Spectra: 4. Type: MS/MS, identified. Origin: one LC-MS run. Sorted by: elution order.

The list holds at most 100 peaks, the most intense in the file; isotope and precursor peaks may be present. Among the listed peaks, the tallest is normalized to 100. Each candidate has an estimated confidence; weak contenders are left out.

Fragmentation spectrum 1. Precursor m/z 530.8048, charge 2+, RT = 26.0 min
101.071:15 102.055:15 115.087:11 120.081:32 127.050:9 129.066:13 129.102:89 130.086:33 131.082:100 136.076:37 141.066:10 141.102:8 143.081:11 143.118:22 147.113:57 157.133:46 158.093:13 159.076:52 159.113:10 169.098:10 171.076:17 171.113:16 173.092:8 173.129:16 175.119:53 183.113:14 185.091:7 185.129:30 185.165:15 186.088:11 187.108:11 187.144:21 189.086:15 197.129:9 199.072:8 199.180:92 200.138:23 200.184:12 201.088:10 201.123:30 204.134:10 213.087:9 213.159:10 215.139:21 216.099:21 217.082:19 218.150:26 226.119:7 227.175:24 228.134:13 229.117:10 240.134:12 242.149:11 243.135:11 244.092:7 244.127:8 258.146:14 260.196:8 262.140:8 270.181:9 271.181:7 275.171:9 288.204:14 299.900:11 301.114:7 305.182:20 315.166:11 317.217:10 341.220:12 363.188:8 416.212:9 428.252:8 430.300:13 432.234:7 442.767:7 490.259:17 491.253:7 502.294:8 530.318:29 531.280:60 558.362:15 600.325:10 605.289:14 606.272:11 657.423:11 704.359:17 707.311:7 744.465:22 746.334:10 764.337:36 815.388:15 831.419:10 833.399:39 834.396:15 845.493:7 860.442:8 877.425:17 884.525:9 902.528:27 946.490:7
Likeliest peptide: SAGTSVQLVAK
Certainty: very strong, 99%
Molecular formula: C45H81N13O16
Calculated mass: 1059.5924 Da
Bonds covered: 9 of 10
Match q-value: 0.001
Order not shown by the fragments: S1-A2
Fragment matches:
immonium Q 101.071
y1-H2O 129.102
y1-NH3 130.086
a2 131.082
b2-H2O 141.066
y1 147.113
b2 159.076
y2-H2O 200.138
y2-NH3 201.123
b3 216.099
y2 218.150
int. SVQ 315.166
y3 317.217
int. VQL 341.220
int. TSVQ 416.212
int. SVQL 428.252
y4 430.300
y9-H2O++ 442.767
y5 558.362
y6 657.423
y7 744.465
y9-H2O 884.525
y9 902.528

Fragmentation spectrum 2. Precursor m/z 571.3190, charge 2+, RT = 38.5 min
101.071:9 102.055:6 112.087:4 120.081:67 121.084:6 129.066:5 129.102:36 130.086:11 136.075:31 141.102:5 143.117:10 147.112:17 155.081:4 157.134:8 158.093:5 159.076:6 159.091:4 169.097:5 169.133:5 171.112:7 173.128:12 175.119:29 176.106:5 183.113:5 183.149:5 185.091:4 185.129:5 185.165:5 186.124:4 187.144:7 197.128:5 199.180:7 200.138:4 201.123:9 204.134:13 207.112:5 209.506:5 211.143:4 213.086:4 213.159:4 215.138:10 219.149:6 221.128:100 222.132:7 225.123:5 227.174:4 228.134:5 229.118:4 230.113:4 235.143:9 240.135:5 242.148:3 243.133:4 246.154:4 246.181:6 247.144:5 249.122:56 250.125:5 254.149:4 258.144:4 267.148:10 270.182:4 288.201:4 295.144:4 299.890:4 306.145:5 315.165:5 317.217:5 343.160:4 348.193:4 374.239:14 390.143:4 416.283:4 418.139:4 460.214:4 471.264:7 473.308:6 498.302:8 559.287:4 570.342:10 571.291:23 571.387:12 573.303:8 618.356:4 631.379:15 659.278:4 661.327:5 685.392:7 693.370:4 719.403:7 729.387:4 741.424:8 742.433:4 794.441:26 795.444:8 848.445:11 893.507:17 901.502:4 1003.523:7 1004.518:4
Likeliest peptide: TFVYGTVGIGK
Certainty: very strong, 99%
Molecular formula: C54H84N12O15
Calculated mass: 1140.6179 Da
Bonds covered: 8 of 10
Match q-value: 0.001
Order not shown by the fragments: T1-F2, G5-T6
Fragment matches:
immonium F 120.081
immonium F M+1 121.084
y1-H2O 129.102
y1-NH3 130.086
immonium Y 136.075
int. GI-CO 143.117
y1 147.112
int. GT 159.076
int. GI 171.112
int. TV-CO 173.128
int. TV-H2O 183.113
y2-H2O 186.124
int. TV 201.123
y2 204.134
int. FV-CO 219.149
a2 221.128
a2 M+1 222.132
int. GIG 228.134
int. GTV-H2O 240.135
int. FV 247.144
b2 249.122
b2 M+1 250.125
int. GTV 258.144
int. VGI 270.182
int. GTVG 315.165
y3 317.217
b3 348.193
y4 374.239
y5 473.308
y7 631.379
y8 794.441
y8 M+1 795.444
y9 893.507

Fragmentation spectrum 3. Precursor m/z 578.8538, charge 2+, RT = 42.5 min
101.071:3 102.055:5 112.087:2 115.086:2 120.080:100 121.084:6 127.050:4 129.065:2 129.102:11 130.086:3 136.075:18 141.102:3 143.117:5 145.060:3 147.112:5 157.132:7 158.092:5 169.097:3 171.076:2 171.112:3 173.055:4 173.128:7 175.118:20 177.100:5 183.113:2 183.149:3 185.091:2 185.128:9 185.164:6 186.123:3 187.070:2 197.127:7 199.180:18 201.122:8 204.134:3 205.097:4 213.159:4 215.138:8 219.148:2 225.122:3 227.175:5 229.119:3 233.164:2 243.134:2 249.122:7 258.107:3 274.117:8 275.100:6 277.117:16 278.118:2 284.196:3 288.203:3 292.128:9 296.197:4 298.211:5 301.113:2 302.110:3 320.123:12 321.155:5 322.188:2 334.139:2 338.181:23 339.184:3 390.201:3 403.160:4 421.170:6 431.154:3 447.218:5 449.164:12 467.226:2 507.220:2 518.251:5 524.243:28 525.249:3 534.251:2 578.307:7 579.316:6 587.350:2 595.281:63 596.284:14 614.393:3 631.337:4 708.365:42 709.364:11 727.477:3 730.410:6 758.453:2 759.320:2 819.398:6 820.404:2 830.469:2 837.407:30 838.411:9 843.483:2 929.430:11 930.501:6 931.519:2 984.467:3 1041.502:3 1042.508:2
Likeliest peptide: ILSIVLAGGEGK
Certainty: strong, 90%
Molecular formula: C52H93N13O16
Calculated mass: 1155.6863 Da
Bonds covered: 9 of 11
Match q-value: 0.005
Order not shown by the fragments: G9-E10
Fragment matches:
immonium E 102.055
y1-H2O 129.102
y1-NH3 130.086
y1 147.112
y2-H2O 186.123
a2 199.180
y2 204.134
b2 227.175
b3-H2O 296.197
y4 390.201
y5 447.218
y6 518.251
y7 631.337
y8 730.410
y9 843.483

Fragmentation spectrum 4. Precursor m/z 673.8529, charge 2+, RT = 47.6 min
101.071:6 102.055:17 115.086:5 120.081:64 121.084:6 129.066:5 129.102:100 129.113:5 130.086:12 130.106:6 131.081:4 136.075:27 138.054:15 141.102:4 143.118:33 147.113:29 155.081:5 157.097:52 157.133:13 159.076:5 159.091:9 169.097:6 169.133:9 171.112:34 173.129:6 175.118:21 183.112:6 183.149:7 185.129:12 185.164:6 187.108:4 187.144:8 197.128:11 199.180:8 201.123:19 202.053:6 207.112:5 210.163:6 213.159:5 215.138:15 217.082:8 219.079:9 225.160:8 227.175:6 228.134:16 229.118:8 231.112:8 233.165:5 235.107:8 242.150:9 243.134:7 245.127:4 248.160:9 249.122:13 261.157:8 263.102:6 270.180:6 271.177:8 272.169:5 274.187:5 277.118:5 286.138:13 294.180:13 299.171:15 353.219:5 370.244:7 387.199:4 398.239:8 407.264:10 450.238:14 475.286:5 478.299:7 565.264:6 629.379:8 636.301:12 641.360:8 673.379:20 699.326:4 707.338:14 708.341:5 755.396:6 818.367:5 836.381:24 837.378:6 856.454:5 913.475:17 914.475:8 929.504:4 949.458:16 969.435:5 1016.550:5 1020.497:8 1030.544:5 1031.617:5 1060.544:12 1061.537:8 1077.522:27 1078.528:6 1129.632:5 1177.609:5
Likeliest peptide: GLVGAIEAADAMTK
Certainty: very strong, 99%
Molecular formula: C57H99N15O20S
Calculated mass: 1345.6912 Da
Bonds covered: 11 of 13
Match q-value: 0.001
Order not shown by the fragments: G1-L2, A11-M12
Fragment matches:
immonium E 102.055
y1-H2O 129.102
y1-NH3 130.086
y1-H2O M+1 130.106
a2 143.118
y1 147.113
b2 171.112
int. VGA 228.134
int. GAI 242.150
y2 248.160
b3 270.180
a5 370.244
b5 398.239
y4 450.238
y5 565.264
y6 636.301
y7 707.338
y7 M+1 708.341
y8-H2O 818.367
y8 836.381
y8 M+1 837.378
y9 949.458
y10 1020.497
y11 1077.522
y11 M+1 1078.528

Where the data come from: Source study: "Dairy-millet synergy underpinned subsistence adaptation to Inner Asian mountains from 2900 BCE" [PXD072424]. Sample conditions: organism: Homo sapiens; material: dental calculus; extract: EDTA demineralization, FASP tryptic digest. Proteolysis was carried out with trypsin. Which instrument? Q Exactive HF.